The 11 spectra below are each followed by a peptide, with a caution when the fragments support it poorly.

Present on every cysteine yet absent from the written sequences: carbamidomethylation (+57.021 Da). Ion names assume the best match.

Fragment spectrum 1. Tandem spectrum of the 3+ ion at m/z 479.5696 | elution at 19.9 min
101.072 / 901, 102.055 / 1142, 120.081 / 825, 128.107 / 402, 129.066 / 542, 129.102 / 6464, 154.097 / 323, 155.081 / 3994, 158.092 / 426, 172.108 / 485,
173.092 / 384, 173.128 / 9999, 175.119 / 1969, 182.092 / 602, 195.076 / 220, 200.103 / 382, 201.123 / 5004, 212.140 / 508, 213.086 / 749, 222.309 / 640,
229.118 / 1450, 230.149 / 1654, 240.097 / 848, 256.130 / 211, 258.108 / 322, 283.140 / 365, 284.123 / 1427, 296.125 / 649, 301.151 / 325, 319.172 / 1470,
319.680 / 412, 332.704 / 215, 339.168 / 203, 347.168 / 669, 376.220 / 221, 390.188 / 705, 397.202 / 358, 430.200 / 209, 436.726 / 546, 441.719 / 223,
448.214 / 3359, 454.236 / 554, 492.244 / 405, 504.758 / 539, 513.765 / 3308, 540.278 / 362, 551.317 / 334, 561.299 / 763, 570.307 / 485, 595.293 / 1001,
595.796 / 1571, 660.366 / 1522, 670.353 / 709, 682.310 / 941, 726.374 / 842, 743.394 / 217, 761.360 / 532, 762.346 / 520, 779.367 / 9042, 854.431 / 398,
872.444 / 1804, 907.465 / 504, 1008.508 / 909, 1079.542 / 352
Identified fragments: 102.055 -> Imm-E, 120.081 -> Imm-F, 155.081 -> internal-AT-H2O, 158.092 -> y1-NH3, 173.092 -> internal-AT, 175.119 -> y1, 201.123 -> a2, 212.140 -> internal-TK-H2O, 229.118 -> b2, 230.149 -> internal-TK, 319.172 -> y3, 390.188 -> y7^2, 430.200 -> y4-H2O, 448.214 -> y4, 454.236 -> y8^2, 504.758 -> y9^2, 540.278 -> y10^2, 595.796 -> y11-H2O^2, 682.310 -> y6, 761.360 -> y7-H2O, 762.346 -> y7-NH3, 779.367 -> y7, 907.465 -> y8, 1008.508 -> y9, 1079.542 -> y10
Candidate: VEQ(+0.98)ATKPSFESGR
Reliability: 0.80
Other possibilities: VEQATKPSFESGR as its M+1 isotope, probability 0.20
Organism: Homo sapiens
Neutral mass: 1435.687 Da

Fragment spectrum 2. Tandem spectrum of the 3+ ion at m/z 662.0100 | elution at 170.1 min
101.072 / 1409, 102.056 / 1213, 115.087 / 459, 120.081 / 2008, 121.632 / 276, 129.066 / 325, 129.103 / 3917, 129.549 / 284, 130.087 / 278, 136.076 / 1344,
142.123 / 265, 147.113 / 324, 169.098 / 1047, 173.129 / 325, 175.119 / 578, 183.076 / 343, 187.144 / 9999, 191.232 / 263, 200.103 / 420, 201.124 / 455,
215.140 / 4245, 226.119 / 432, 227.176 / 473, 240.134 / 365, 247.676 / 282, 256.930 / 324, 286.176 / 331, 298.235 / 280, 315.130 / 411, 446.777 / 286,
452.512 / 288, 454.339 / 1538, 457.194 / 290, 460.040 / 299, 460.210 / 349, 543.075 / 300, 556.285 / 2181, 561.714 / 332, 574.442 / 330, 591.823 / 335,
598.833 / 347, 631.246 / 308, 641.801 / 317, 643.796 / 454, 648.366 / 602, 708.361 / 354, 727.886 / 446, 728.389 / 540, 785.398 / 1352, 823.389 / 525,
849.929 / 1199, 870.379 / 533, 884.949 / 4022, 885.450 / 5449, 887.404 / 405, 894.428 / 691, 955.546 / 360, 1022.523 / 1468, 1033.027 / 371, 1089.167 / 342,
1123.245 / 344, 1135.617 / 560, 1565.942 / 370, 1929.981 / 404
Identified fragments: 101.072 -> Imm-Q, 102.056 -> Imm-E, 120.081 -> Imm-F, 136.076 -> Imm-Y, 173.129 -> internal-IS-CO, 175.119 -> y1, 187.144 -> a2, 200.103 -> internal-AQ, 201.124 -> internal-IS, 215.140 -> b2, 286.176 -> b3, 315.130 -> internal-AQD, 708.361 -> y6, 727.886 -> y13^2, 728.389 -> y13^2 13C, 785.398 -> y14^2, 823.389 -> y7, 884.949 -> y16^2, 885.450 -> y16^2 13C, 894.428 -> y8, 1022.523 -> y9, 1135.617 -> y10
Candidate: TIAQDYGVLKADEGISFR as its M+1 isotope
Reliability: 0.80
Other possibilities: TIAQ(+0.98)DYGVLKADEGISFR, probability 0.10
Organism: Homo sapiens
Neutral mass: 1983.008 Da (M+1 peak)

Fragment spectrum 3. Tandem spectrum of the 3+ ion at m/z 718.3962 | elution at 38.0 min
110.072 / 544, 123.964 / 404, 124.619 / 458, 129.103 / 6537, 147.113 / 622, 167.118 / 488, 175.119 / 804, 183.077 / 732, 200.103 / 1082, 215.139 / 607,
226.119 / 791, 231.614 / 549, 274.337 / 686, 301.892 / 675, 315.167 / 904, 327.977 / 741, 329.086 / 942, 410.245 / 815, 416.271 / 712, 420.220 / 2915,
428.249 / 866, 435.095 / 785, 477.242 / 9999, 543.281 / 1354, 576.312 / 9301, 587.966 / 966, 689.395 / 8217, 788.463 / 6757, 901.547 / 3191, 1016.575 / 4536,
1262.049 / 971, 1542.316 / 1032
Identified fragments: 110.072 -> Imm-H, 175.119 -> y1, 315.167 -> b3, 420.220 -> y4, 428.249 -> b4, 477.242 -> y5, 543.281 -> b5, 576.312 -> y6, 689.395 -> y7, 788.463 -> y8, 901.547 -> y9, 1016.575 -> y10
Candidate: DAKLDKSQIHDIVLVGGSTR as its M+1 isotope
Reliability: 0.90
Other possibilities: none in contention
Calculated monoisotopic mass: 2151.1648 Da
Cleavages seen: 11 of 19
Organism: Homo sapiens
Neutral mass: 2152.167 Da (M+1 peak)
Residues the ladder does not order: D1-K3, K6-H10, G17-T19

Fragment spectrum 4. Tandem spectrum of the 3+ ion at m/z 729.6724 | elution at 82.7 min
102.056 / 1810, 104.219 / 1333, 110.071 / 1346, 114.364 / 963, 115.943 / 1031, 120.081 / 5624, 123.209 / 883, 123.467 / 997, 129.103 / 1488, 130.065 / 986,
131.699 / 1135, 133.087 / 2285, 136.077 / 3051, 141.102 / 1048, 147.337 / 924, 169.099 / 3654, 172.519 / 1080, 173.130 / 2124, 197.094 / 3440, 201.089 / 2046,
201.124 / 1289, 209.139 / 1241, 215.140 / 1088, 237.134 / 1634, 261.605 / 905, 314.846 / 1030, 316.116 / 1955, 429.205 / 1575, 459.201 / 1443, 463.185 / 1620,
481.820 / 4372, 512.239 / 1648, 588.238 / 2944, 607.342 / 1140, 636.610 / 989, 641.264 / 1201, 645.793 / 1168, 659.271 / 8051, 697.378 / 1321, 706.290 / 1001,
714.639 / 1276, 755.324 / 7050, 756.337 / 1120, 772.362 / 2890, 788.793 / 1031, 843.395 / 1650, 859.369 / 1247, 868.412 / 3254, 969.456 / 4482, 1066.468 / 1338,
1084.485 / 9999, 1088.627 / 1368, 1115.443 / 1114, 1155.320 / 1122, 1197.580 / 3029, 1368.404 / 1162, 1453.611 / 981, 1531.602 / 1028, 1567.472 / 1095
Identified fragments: 102.056 -> Imm-E, 120.081 -> Imm-F, 129.103 -> y1-H2O, 136.077 -> Imm-Y, 197.094 -> b2-H2O, 201.089 -> internal-EA, 215.140 -> internal-TL, 316.116 -> internal-DEA, 463.185 -> internal-AFDE, 512.239 -> y4, 588.238 -> b5-H2O, 659.271 -> b6-H2O, 755.324 -> y6, 772.362 -> b7-H2O, 843.395 -> b8-H2O, 868.412 -> y7, 969.456 -> y8, 1066.468 -> y9-H2O, 1084.485 -> y9, 1197.580 -> y10
Candidate: (+42.01)-TAFDEAIAELDTLNEDSYK
Reliability: 0.90
Other possibilities: none in contention
Calculated monoisotopic mass: 2185.9903 Da
Cleavages seen: 6 of 18
Organism: Homo sapiens
Neutral mass: 2185.995 Da
Residues the ladder does not order: T1-E9, N14-E15, D16-K19

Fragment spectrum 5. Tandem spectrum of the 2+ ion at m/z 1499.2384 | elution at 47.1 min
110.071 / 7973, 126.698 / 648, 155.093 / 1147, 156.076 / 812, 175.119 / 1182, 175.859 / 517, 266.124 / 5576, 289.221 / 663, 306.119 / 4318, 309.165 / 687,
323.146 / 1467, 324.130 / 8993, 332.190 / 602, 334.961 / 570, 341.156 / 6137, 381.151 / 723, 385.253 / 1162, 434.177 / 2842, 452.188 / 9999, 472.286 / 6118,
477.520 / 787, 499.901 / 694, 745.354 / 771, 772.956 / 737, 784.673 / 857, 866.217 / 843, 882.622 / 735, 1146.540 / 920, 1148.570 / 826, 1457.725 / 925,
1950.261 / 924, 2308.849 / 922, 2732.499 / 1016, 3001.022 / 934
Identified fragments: 110.071 -> Imm-H, 175.119 -> y1, 266.124 -> internal-HQ, 306.119 -> b3-H2O, 324.130 -> b3, 381.151 -> internal-DHQ, 385.253 -> y3, 434.177 -> b4-H2O, 452.188 -> b4, 472.286 -> y4, 745.354 -> b7-H2O, 1146.540 -> y10, 1457.725 -> y13
Candidate: ADHQPLTEASYVNLPTIALCNTDSPLR as its M+1 isotope
Reliability: 0.85
Other possibilities: none in contention
Calculated monoisotopic mass: 2995.4709 Da
Cleavages seen: 7 of 26
Neutral mass: 2996.462 Da (M+1 peak)
Residues the ladder does not order: A1-H3, P5-L14, P15-I17, A18-D23, P25-L26

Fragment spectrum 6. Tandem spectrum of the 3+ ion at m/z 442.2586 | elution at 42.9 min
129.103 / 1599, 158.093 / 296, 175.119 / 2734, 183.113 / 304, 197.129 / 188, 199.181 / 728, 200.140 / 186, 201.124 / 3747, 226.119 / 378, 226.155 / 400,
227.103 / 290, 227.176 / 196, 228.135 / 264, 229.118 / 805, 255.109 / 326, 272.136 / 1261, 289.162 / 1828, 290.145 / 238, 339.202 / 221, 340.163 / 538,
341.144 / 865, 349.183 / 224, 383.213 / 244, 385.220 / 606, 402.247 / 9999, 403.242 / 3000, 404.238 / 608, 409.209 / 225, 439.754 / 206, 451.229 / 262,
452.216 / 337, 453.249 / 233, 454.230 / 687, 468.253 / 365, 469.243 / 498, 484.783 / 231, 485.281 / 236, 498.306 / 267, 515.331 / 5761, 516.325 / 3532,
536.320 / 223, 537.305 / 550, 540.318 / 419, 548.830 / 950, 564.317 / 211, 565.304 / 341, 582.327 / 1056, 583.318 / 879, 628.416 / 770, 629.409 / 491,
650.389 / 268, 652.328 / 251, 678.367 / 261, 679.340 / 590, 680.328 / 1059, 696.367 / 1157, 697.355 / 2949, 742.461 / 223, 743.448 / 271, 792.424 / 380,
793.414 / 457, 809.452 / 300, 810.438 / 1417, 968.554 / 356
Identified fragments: 158.093 -> y1-NH3, 175.119 -> y1, 199.181 -> internal-LL-CO, 200.140 -> internal-IN-CO, 201.124 -> a2, 226.119 -> internal-PQ, 226.155 -> internal-KP, 227.176 -> internal-LL, 228.135 -> internal-IN, 229.118 -> b2, 272.136 -> y2-NH3, 289.162 -> y2, 339.202 -> b3-H2O, 341.144 -> internal-PQN(+0.98), 349.183 -> b6^2, 385.220 -> y3-NH3, 402.247 -> y3, 454.230 -> internal-PQN(+0.98)L, 469.243 -> internal-KPQN(+0.98), 484.783 -> y8^2, 485.281 -> y8^2 13C, 498.306 -> y4-NH3, 515.331 -> y4, 540.318 -> y9-NH3^2, 548.830 -> y9^2, 564.317 -> b5-H2O, 565.304 -> b5-NH3, 582.327 -> b5, 628.416 -> y5, 679.340 -> b6-H2O, 680.328 -> b6-NH3, 697.355 -> b6, 743.448 -> y6, 792.424 -> b7-H2O, 793.414 -> b7-NH3, 810.438 -> b7, 968.554 -> y8
Candidate: DLKPQN(+0.98)LLINR
Reliability: 0.75
Other possibilities: DLKPQ(+0.98)NLLINR, probability 0.20
Organism: Homo sapiens
Neutral mass: 1323.754 Da

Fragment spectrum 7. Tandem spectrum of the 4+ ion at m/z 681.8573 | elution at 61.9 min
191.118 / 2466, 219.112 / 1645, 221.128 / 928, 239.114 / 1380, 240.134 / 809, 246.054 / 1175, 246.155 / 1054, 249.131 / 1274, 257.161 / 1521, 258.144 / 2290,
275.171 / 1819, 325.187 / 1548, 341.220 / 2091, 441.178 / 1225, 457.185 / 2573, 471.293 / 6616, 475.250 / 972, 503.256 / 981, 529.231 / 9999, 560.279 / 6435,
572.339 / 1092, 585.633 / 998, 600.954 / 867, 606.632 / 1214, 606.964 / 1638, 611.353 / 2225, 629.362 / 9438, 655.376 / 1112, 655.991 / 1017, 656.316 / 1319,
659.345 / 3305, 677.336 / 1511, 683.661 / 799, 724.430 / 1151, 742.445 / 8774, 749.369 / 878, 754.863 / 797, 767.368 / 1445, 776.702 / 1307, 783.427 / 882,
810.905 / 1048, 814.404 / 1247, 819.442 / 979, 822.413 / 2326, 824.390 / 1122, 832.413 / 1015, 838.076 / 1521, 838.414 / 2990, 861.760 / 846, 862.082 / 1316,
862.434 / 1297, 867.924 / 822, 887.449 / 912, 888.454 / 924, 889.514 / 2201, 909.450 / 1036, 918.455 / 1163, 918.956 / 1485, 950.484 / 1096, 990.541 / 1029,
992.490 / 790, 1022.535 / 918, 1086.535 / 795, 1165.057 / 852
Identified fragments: 257.161 -> y2-H2O, 258.144 -> y2-NH3, 275.171 -> y2, 325.187 -> internal-PVQ, 457.185 -> b4, 471.293 -> y4, 475.250 -> b9^2, 572.339 -> y5, 611.353 -> y6-H2O, 629.362 -> y6, 724.430 -> y7-H2O, 742.445 -> y7, 810.905 -> b15^2, 832.413 -> b8-H2O, 867.924 -> b16^2, 888.454 -> y16^2, 889.514 -> y8, 909.450 -> b17-H2O^2, 918.455 -> b17^2, 918.956 -> b17^2 13C
Candidate: AM(+15.99)HTPKPAVGEEKDINTFLGTPVQK
Reliability: 0.90
Other possibilities: none in contention
Calculated monoisotopic mass: 2723.3953 Da
Cleavages seen: 10 of 24
Organism: Homo sapiens
Neutral mass: 2723.400 Da
Residues the ladder does not order: A1-T4, P5-V9, G10-I15, P22-V23, Q24-K25

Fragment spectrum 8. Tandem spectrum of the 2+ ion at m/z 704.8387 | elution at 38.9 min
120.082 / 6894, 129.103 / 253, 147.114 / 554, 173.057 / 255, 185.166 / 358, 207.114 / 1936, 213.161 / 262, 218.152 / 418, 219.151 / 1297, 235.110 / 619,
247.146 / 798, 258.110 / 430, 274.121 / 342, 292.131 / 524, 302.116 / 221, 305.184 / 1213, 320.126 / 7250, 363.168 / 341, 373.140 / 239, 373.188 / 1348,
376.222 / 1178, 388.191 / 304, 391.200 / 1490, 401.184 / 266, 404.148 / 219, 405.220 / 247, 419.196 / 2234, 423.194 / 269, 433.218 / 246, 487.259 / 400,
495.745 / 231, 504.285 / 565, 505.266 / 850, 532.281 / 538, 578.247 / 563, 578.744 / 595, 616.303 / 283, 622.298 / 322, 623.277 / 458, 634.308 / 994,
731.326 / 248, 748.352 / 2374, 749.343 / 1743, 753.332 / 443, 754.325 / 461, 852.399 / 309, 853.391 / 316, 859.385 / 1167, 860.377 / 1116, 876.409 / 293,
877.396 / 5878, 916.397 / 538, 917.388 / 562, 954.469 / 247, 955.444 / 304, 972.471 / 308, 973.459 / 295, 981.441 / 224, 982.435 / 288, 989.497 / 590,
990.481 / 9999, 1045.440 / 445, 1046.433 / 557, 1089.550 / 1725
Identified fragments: 120.082 -> Imm-F, 129.103 -> y1-H2O, 147.114 -> y1, 173.057 -> b2, 185.166 -> internal-VL-CO, 213.161 -> internal-VL, 218.152 -> y2, 219.151 -> internal-FV-CO, 247.146 -> internal-FV, 292.131 -> a3, 302.116 -> b3-H2O, 305.184 -> y3, 320.126 -> b3, 373.140 -> internal-Q(+0.98)NE, 376.222 -> y4, 391.200 -> a4, 401.184 -> b4-H2O, 419.196 -> b4, 487.259 -> y5-H2O, 495.745 -> y9^2, 504.285 -> a5, 505.266 -> y5, 532.281 -> b5, 616.303 -> y6-H2O, 634.308 -> y6, 731.326 -> y7-NH3, 748.352 -> y7, 859.385 -> y8-H2O, 860.377 -> y8-NH3, 877.396 -> y8, 972.471 -> y9-H2O, 973.459 -> y9-NH3, 990.481 -> y9, 1089.550 -> y10
Candidate: GDFVLQ(+0.98)NEEASAK
Reliability: 0.50
Other possibilities: GDFVLQN(+0.98)EEASAK, probability 0.45
Organism: Homo sapiens
Neutral mass: 1407.663 Da
Another precursor seems to contribute: SFQEYMAQM(+15.99)EK (2+, m/z 704.31): 235.110 -> b2, 363.168 -> b3, 423.194 -> y3, 753.332 -> y6, 916.397 -> y7, 1045.440 -> y8

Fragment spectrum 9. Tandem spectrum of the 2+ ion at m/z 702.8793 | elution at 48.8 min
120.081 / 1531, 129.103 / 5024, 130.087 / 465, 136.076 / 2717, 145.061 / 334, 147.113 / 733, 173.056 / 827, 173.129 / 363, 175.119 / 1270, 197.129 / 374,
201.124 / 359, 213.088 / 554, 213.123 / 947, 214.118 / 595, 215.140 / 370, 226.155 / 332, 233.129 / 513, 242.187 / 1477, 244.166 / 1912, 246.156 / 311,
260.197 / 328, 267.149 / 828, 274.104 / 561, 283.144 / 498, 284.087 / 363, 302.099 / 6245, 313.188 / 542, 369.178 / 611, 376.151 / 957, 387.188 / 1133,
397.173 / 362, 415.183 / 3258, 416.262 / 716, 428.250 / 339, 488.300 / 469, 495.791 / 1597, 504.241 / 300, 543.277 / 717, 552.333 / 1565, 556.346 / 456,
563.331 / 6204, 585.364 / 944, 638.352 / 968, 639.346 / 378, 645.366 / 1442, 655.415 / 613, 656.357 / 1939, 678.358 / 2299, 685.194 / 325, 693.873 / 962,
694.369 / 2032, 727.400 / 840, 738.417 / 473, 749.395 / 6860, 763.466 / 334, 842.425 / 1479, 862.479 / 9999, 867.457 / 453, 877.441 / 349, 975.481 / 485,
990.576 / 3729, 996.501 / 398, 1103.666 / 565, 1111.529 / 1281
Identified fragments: 120.081 -> Imm-F, 145.061 -> a2, 173.056 -> b2, 175.119 -> y1, 242.187 -> internal-LK, 246.156 -> y2, 274.104 -> a3, 284.087 -> b3-H2O, 302.099 -> b3, 387.188 -> a4, 397.173 -> b4-H2O, 415.183 -> b4, 416.262 -> y4, 428.250 -> internal-GELK, 495.791 -> y9^2, 543.277 -> b5, 552.333 -> y10^2, 563.331 -> y5, 638.352 -> b6-H2O, 645.366 -> y12^2, 656.357 -> b6, 678.358 -> y6, 693.873 -> parent-H2O^2, 694.369 -> parent-NH3^2, 727.400 -> b7, 749.395 -> y7, 842.425 -> b8, 862.479 -> y8, 990.576 -> y9, 1103.666 -> y10
Candidate: N(+0.98)GELKLADFGLAR
Reliability: 0.99
Other possibilities: none in contention
Calculated monoisotopic mass: 1403.7409 Da
Cleavages seen: 11 of 12
Organism: Homo sapiens
Neutral mass: 1403.744 Da
Residues the ladder does not order: G10-L11

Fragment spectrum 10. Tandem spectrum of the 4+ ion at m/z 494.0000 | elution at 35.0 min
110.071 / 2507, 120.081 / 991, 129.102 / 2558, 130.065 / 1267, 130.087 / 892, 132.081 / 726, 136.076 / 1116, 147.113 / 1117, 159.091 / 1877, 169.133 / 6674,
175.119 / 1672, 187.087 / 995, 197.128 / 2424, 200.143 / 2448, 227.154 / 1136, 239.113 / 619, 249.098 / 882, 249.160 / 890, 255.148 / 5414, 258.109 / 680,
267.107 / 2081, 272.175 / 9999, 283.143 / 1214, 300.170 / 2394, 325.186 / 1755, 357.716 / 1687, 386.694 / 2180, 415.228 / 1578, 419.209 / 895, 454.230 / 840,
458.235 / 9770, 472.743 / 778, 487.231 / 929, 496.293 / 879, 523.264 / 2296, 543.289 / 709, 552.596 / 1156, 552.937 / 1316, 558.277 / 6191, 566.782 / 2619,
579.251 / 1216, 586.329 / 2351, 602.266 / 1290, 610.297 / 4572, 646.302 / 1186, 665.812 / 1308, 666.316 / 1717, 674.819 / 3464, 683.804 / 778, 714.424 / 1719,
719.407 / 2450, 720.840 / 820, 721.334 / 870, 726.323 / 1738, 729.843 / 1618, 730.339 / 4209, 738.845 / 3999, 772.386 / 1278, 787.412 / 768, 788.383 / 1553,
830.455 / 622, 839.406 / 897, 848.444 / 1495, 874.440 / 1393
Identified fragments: 159.091 -> Imm-W, 169.133 -> internal-PV-CO, 175.119 -> y1, 197.128 -> internal-PV, 258.109 -> internal-QE, 272.175 -> a2, 300.170 -> b2, 325.186 -> internal-PVQ, 357.716 -> y6^2, 415.228 -> y7^2, 454.230 -> internal-PVQE, 458.235 -> y4, 472.743 -> y8^2, 496.293 -> b4, 523.264 -> y9^2, 558.277 -> y15^3, 566.782 -> y10^2, 586.329 -> y5, 610.297 -> y11^2, 665.812 -> y12-H2O^2, 666.316 -> y12-H2O^2 13C, 674.819 -> y12^2, 714.424 -> y6, 729.843 -> y13-H2O^2, 730.339 -> y13-NH3^2, 738.845 -> y13^2, 788.383 -> y14^2
Candidate: WLPVQESSTDDKKPGER as its M+1 isotope
Reliability: 0.90
Other possibilities: none in contention
Calculated monoisotopic mass: 1970.9698 Da
Cleavages seen: 13 of 16
Organism: Homo sapiens
Neutral mass: 1971.971 Da (M+1 peak)
Residues the ladder does not order: W1-L2, P14-E16

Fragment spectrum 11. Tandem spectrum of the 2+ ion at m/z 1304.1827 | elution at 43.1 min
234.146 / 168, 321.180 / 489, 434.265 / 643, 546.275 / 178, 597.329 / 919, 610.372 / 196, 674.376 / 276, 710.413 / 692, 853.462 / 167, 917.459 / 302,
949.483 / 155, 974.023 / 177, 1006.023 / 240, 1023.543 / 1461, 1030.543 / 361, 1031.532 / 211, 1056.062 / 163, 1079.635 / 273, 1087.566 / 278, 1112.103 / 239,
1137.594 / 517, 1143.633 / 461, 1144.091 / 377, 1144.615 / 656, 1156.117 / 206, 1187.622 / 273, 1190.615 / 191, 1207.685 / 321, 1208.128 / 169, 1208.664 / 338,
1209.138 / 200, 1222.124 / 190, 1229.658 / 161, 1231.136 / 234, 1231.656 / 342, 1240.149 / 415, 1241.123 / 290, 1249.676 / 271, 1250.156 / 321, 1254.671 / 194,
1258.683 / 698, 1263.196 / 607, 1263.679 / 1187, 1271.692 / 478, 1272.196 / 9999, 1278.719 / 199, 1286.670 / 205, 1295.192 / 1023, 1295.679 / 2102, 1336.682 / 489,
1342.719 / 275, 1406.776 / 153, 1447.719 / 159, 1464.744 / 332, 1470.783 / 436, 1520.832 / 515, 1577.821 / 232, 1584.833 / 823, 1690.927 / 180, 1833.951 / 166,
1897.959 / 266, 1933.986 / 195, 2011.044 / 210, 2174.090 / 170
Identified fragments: 234.146 -> y2, 321.180 -> y3, 434.265 -> y4, 546.275 -> b4, 597.329 -> y5, 610.372 -> b5-CH4SO, 674.376 -> b5, 710.413 -> y6, 853.462 -> b7-CH4SO, 917.459 -> b7, 949.483 -> b16^2, 1006.023 -> b17^2, 1023.543 -> y9, 1030.543 -> b8, 1079.635 -> b9-CH4SO, 1087.566 -> b18^2, 1137.594 -> y10, 1143.633 -> b9, 1144.091 -> b19^2, 1187.622 -> b20^2, 1207.685 -> b10-CH4SO, 1222.124 -> b21-H2O^2, 1231.136 -> b21^2, 1254.671 -> b10-NH3, 1271.692 -> b10, 1278.719 -> b11-CH4SO, 1295.192 -> parent-H2O^2, 1295.679 -> parent-NH3^2, 1336.682 -> y12, 1342.719 -> b11, 1447.719 -> y13-NH3, 1464.744 -> y13, 1470.783 -> b12, 1520.832 -> b13-CH4SO, 1577.821 -> y14, 1584.833 -> b13, 1690.927 -> y15, 1833.951 -> b16-CH4SO, 1897.959 -> b16, 1933.986 -> y17, 2011.044 -> b17, 2174.090 -> b18
Candidate: M(+15.99)REIKNELLQAQNPSELYLSSK
Reliability: 0.99
Other possibilities: none in contention
Calculated monoisotopic mass: 2606.3374 Da
Cleavages seen: 15 of 21
Organism: Homo sapiens
Neutral mass: 2606.351 Da
Residues the ladder does not order: M1-I4, N6-E7, P14-E16

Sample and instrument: Sample origin: Homo sapiens. For digestion, trypsin was used. The technique used to fragment the peptides was HCD.